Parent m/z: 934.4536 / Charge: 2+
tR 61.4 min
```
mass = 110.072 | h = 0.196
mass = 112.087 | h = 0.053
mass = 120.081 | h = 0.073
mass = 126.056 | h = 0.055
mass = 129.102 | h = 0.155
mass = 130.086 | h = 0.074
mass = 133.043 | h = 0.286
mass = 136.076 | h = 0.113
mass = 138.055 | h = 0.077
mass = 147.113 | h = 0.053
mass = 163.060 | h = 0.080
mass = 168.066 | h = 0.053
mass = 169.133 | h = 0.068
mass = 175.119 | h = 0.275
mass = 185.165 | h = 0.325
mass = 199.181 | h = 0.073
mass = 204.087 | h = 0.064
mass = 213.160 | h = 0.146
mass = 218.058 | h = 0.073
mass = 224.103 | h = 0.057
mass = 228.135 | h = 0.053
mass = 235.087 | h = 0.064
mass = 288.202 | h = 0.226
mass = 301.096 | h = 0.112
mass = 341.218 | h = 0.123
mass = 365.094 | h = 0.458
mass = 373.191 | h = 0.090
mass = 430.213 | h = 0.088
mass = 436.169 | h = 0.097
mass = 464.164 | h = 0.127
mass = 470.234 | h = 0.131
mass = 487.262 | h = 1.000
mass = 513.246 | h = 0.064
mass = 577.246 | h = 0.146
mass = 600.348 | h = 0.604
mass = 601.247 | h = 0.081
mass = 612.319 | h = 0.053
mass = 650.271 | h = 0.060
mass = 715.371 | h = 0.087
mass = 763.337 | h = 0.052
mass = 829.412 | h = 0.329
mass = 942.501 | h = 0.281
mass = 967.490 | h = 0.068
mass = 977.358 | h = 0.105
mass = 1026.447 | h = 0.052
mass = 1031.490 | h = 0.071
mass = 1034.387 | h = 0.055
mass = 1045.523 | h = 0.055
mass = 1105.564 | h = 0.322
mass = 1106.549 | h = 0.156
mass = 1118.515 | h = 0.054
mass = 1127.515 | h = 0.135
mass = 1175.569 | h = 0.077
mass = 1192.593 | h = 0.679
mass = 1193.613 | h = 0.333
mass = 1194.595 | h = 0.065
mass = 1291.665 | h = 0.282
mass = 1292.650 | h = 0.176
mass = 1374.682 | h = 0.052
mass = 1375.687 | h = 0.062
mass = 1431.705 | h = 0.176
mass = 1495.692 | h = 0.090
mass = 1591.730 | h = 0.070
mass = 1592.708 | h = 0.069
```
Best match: LVC[+57.0215]GM[+15.9949]VSYLNDLPSQR
Conf.: 0.99
Other possibilities: none
Share of listed intensity explained: 62%
Backbone bonds with an ion: 12 of 15
Protein match: Peroxisomal acyl-coenzyme A oxidase 1 (ACOX1, Q15067)
Residues: 447-462
Organism: Homo sapiens
Residues whose order the peaks leave open: L1-V2, P13-Q15
Assignments:
m/z 175.12: y1
m/z 487.26: y4
m/z 600.35: y5
m/z 715.37: y6
m/z 829.41: y7
m/z 942.50: y8
m/z 1105.56: y9
m/z 1192.59: y10
m/z 1291.67: y11
m/z 213.16: b2
m/z 373.19: b3
m/z 430.21: b4
m/z 577.25: b5
m/z 470.23: y4-NH3
m/z 1175.57: y10-NH3
m/z 513.25: b5-CH4SO
m/z 612.32: b6-CH4SO
m/z 185.17: a2
m/z 218.06: internal C[+57.0215]G
m/z 228.14: internal LN
m/z 365.09: internal C[+57.0215]GM[+15.9949]
m/z 464.16: internal VC[+57.0215]GM[+15.9949]
m/z 112.09: Imm-R-NH3
m/z 133.04: Imm-C(cam)
m/z 136.08: Imm-Y

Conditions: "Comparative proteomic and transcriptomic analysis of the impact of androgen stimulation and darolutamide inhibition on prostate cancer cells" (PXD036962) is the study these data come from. Species: Homo sapiens. Sample conditions: strain: VCaP; material: prostate cancer cell line. Enzymatic digestion was performed using trypsin. Peptides were fragmented with HCD and the spectra were recorded on Q Exactive Plus.